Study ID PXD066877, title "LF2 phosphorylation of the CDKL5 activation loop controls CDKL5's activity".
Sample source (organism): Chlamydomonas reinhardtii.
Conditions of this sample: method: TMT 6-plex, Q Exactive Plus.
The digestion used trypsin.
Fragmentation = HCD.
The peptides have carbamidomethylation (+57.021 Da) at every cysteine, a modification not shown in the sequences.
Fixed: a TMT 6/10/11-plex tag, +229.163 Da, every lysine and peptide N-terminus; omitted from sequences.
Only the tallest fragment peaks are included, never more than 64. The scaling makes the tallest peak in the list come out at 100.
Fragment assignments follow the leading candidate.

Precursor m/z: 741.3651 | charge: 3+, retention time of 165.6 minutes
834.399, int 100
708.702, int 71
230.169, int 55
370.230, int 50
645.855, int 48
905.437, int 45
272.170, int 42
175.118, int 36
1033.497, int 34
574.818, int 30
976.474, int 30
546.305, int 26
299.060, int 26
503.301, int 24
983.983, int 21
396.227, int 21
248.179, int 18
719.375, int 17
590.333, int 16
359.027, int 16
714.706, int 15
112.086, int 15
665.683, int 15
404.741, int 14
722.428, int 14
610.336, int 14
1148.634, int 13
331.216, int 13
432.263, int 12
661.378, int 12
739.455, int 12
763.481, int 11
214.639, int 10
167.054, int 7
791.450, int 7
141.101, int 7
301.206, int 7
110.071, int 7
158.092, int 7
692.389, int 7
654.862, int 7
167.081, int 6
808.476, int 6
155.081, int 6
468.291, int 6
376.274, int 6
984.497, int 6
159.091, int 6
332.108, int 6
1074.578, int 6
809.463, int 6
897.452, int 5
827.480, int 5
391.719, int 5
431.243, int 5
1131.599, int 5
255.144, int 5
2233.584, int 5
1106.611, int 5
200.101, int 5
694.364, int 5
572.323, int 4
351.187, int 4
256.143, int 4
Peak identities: {"112.086": "imm(R-NH3)", "155.081": "int(GP)", "158.092": "y1-NH3", "159.091": "imm(W)", "175.118": "y1", "200.101": "int(AAG)", "214.639": "y3++", "230.169": "whole tag", "255.144": "y2-NH3", "272.170": "y2", "331.216": "b1", "332.108": "int(SED)", "370.230": "y6++", "404.741": "y7-H3PO4++", "432.263": "b2", "468.291": "int(PTLR)", "503.301": "b3", "546.305": "y9-H3PO4++", "572.323": "b4-H2O", "574.818": "y10-H3PO4++", "590.333": "b4", "610.336": "y11-H3PO4++", "645.855": "y12-H3PO4++", "708.702": "precursor-H3PO4+++", "719.375": "b5", "722.428": "y6-NH3", "739.455": "y6", "808.476": "y7-H3PO4", "834.399": "b6", "897.452": "y17-H3PO4++", "905.437": "b7", "976.474": "b8", "1033.497": "b9", "1148.634": "y10-H3PO4"}
Proposed sequence: TTASEDAAGPWS(ph)PTLRPR
Est. probability: 99%
Molecular formula: C90[13C]4H150N26[15N]O33P | Precursor error: +0.1 ppm | Share of listed intensity explained: 74% | Backbone bonds with an ion: 13 of 17 | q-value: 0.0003 | Protein match: Uncharacterized protein (CHLRE_06g305251v5, A0A2K3DR91) | Order not shown by the fragments: P10-S12, P13-L15